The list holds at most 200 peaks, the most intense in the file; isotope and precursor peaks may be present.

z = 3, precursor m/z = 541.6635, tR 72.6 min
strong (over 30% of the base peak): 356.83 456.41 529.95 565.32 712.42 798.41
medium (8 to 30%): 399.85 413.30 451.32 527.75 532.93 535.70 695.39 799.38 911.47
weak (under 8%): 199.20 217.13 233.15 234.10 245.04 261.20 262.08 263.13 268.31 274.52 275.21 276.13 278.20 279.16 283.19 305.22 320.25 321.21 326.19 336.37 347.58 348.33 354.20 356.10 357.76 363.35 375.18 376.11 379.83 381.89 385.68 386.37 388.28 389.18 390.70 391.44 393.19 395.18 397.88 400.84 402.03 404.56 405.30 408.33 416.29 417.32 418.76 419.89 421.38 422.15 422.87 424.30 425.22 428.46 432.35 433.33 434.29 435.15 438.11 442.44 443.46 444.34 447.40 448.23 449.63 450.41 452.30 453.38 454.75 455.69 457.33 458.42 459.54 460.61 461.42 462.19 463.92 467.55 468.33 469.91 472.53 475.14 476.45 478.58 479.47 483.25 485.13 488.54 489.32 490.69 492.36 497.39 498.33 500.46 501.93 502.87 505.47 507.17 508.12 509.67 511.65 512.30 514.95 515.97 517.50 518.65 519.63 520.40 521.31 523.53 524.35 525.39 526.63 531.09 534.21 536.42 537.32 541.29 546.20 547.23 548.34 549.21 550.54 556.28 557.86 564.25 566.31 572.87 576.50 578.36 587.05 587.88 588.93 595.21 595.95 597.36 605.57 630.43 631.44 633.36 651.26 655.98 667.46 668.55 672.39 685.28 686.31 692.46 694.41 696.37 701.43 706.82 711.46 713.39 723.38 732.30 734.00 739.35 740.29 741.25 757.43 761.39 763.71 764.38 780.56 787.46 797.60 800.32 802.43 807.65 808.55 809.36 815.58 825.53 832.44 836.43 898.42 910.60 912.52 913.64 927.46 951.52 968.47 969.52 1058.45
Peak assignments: 451.32 y(1); 565.32 y(2); 712.42 y(3); 356.83 y(3) 2+; 413.30 y(4) 2+; 685.28 b(4); 798.41 b(5); 399.85 b(5) 2+; 911.47 b(6); 456.41 b(6) 2+; 529.95 b(7) 2+; 548.34 y(2)-NH3; 695.39 y(3)-NH3; 535.70 precursor-H2O 3+; 452.30 y(1) iso1; 549.21 y(2)-NH3 iso1; 566.31 y(2) iso1; 686.31 b(4) iso1; 696.37 y(3)-NH3 iso1; 713.39 y(3) iso1; 799.38 b(5) iso1; 912.52 b(6) iso1
Leading candidate: [+304.2071]-EPPGLIFNK[+304.2071] (0.99)
Modifications: a TMTpro tag on the N-terminus and a TMTpro tag on K9; Formula: C64[13C]14H125N13[15N]4O19; Theoretical neutral mass: 1621.9689 Da; Mass error: -0.1 ppm; Share of listed intensity explained: 65%; Bond coverage: 5 of 8; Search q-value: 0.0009; Order not fixed by the main ion series: E1-G4

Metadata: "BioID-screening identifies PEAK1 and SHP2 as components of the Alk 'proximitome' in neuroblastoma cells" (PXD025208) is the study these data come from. Biological source: Homo sapiens. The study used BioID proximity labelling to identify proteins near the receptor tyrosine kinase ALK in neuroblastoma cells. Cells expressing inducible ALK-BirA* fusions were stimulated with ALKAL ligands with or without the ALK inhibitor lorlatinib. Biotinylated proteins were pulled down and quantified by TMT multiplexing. The sample: strain: neuroblastoma cell line expressing inducible ALK-BirA*; material: cells; extract: streptavidin pull-down of biotinylated proteins. Protease for the digest: trypsin. Mass spectrometer: Orbitrap Fusion Lumos. Fragmentation method: CID. Fragments were measured at unit resolution, so match them within 0.5 m/z.